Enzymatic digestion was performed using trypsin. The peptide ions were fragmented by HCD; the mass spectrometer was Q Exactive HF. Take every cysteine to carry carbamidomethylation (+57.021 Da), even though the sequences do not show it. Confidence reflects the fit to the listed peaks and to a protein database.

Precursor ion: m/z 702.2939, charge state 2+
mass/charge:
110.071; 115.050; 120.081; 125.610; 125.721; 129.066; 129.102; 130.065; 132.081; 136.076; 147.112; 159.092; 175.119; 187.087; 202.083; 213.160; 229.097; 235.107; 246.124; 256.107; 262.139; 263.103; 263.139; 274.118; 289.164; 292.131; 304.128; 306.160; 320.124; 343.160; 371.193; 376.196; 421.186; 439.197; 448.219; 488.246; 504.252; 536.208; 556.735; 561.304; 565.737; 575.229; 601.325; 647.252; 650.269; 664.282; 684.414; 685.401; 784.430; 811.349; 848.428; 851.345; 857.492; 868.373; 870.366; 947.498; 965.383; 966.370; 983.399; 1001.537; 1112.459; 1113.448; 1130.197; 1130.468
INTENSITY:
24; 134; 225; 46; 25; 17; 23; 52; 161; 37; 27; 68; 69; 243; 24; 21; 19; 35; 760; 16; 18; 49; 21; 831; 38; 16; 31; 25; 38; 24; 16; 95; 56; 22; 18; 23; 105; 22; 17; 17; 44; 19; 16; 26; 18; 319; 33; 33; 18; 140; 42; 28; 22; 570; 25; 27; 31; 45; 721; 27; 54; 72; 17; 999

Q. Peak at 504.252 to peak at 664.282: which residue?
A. gap=160.030; residue=cysteine (C) with carbamidomethylation; residue mass=160.031

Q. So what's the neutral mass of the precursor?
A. It comes to 1402.573 Da, via (m/z − 1.00728) × 2.

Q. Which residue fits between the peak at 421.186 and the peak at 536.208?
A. The gap comes to 115.022. The residue that fits is aspartate (D), residue mass 115.027.

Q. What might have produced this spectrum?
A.
1) SWFDGFCQSNR	99%

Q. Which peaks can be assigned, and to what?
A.
immonium F 120.081
immonium W 159.092
y1 175.119
int(SN) 202.083
int(FD-CO) 235.107
a2 246.124
b2-H2O 256.107
int(FD) 263.103
b2 274.118
y2 289.164
int(FDG) 320.124
y3 376.196
b3 421.186
y4 504.252
b4 536.208
y9-H2O(2+) 556.735
y9(2+) 565.737
b5-H2O 575.229
y5-NH3 647.252
y10-NH3(2+) 650.269
y5 664.282
y6 811.349
y7-NH3 851.345
y7 868.373
y8-H2O 965.383
y8-NH3 966.370
y8 983.399
y9-H2O 1112.459
y9-NH3 1113.448
y9 1130.468